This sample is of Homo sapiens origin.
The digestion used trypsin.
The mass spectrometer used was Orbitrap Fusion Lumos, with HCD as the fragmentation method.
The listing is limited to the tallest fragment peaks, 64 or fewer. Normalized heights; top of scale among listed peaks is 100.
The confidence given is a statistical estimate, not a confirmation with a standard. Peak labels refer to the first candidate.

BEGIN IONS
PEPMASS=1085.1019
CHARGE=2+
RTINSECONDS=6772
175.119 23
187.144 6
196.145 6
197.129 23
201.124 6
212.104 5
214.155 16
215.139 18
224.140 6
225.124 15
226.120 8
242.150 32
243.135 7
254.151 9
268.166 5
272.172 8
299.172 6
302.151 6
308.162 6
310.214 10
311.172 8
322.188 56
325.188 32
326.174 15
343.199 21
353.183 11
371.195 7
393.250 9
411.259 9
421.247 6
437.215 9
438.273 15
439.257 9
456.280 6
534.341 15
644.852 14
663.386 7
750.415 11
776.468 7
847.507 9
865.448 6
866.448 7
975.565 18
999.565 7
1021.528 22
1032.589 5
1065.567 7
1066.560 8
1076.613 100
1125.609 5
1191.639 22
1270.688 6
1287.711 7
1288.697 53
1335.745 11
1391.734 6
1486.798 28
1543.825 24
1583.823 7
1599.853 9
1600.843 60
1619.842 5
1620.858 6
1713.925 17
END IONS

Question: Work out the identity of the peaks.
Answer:
* 1076.61 = y10
* 1600.84 = y16
* 1288.70 = y12
* 325.19 = b3-H2O
* 242.15 = b2
* 1486.80 = y14
* 1543.83 = y15
* 175.12 = y1
* 197.13 = internal LT-H2O
* 1191.64 = y11
* 343.20 = b3
* 975.57 = y9
* 215.14 = internal LT
* 1713.93 = y17
* 214.16 = a2
* 326.17 = b3-NH3
* 438.27 = b4-H2O
* 534.34 = y4
* 225.12 = b2-NH3
* 644.85 = y12²⁺
* 353.18 = internal GPTP
* 439.26 = b4-NH3
* 847.51 = y7
* 1583.82 = y16-NH3
* 776.47 = y6
* 243.14 = internal LE
* 663.39 = y5
* 187.14 = internal LT-CO
* 456.28 = b4
* 224.14 = b2-H2O
* 1270.69 = y12-H2O
* 212.10 = internal GGP

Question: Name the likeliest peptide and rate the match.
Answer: QLTLLGGPTPN(deam)TGAALEFVLR (prob. 99%)

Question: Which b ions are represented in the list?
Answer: b2, b3 and b4.

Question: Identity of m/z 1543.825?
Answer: m/z 1543.825 is y15: the last 15 residues (GPTPNTGAALEFVLR), charge 1+.

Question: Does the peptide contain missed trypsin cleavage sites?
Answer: Zero.